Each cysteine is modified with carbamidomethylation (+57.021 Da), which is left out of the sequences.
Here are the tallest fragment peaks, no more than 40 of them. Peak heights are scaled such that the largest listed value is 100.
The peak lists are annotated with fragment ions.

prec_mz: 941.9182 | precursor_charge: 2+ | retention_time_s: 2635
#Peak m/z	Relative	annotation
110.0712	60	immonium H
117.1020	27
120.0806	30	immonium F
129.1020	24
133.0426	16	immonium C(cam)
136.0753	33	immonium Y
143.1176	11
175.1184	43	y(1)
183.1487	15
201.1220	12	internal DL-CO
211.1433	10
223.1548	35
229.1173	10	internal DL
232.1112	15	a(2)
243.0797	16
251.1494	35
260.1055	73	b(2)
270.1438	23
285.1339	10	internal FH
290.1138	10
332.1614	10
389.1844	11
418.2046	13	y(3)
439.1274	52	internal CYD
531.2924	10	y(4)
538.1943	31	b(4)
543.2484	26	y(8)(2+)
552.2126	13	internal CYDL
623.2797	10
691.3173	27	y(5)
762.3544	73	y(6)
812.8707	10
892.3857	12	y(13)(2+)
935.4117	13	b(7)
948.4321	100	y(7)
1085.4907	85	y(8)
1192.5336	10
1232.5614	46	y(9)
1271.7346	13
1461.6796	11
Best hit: VCYDLFHWACLNER
How sure: secure, 99%
Modifications: only the fixed ones | Formula: C84H119N23O23S2 | Precursor error: -3.8 ppm | Intensity explained: 74% | Bond coverage: 11 of 13 | Source protein: Zinc finger protein-like 1 (ZFPL1, O95159) | Residues: 69-82 | Organism: Homo sapiens | Measured neutral mass: 1881.822 Da

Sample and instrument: The analysed material came from Homo sapiens. Sample conditions: run type: fraction series; strain: HCCLM3; material: cells; health: hepatocellular carcinoma; method: Q Exactive, data-dependent LC-MS/MS. Fragmentation was carried out by HCD.